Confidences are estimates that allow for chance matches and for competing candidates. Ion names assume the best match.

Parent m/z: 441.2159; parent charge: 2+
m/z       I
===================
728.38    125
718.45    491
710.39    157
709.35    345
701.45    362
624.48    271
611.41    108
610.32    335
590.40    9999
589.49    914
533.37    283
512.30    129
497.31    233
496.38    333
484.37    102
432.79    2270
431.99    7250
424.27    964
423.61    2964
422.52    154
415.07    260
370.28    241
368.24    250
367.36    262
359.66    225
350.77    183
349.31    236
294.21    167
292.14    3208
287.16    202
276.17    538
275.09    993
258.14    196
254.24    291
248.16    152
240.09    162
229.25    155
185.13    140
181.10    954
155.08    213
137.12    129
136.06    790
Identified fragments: 155.08 (y1 +K(+8.01)), 370.28 (y3 +TN), 533.37 (y4 +Y), 590.40 (y5 +G), 718.45 (y6 +Q), 292.14 (b2 +YQ), 349.31 (b3 +G), 512.30 (b4 +Y), 701.45 (y6-NH3), 275.09 (b2-NH3), 709.35 (b6-H2O), 431.99 (prec-H2O 2+)
Hits:
* YQGYTNK(+8.01), probability 99%
PTMs: a heavy SILAC label on K7
Precursor error: +0.2 ppm
Matched intensity: 63%
Backbone bonds with an ion: 5 of 6
Protein: Large ribosomal subunit protein uL23 (rplW, A6QJ90)
Location: 68-74
Organism: Staphylococcus aureus
Order taken from the database: T5-N6

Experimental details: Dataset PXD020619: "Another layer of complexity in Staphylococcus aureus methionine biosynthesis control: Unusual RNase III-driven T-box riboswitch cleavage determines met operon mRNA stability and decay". Source organism: Staphylococcus aureus subsp. aureus str. Newman. The study examines how a T-box riboswitch and RNase III/RNase J-mediated RNA decay control the methionine biosynthesis operon metICFE-mdh in Staphylococcus aureus. For proteomics, bacteria grown in chemically defined medium without methionine were given methionine and sampled over time, both for label-free protein quantification and for protein half-life determination by a SILAC-style heavy/light arginine and lysine medium switch. Sample details: strain: Newman; material: cells; medium: chemically defined medium without methionine; treatment: methionine addition after methionine deprivation; dose: 10 mM methionine. Proteins were proteolysed with trypsin. Fragments were measured at unit resolution, so match them within 0.5 m/z.